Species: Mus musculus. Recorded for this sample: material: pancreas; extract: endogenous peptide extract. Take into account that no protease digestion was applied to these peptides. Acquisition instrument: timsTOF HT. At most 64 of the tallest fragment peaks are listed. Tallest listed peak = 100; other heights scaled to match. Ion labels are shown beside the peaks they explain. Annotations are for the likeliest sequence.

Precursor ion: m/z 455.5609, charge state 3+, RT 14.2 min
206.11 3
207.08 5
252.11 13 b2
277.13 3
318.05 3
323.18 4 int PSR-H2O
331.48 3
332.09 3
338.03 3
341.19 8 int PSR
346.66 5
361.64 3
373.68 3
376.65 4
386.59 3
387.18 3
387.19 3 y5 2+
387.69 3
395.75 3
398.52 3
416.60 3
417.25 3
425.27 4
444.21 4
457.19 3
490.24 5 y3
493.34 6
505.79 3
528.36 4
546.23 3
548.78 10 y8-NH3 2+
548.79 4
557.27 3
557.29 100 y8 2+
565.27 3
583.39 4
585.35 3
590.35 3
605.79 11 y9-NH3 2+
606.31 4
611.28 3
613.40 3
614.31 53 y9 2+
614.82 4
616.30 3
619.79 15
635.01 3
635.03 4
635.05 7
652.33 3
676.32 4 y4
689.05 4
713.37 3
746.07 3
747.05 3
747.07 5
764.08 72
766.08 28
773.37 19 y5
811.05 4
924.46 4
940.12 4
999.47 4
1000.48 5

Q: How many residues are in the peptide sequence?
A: 10 residues long.

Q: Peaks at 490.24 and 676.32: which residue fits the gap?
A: The residue matching the gap of 186.08 is tryptophan (W), residue mass 186.08.

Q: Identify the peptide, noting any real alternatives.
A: HNPSRPWWER (confidence 0.99)

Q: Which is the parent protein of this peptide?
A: Pancreatic alpha-amylase 2a5 (Amy2a5, P00688), residues 67 to 76 (not unique: other genes encoding it, 3).

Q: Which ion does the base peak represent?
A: m/z 557.29 corresponds to y8 2+, i.e. the last 8 residues (PSRPWWER), charge 2+.

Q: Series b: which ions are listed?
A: b2.

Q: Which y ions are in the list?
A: y3, y4, y5, y8 and y9.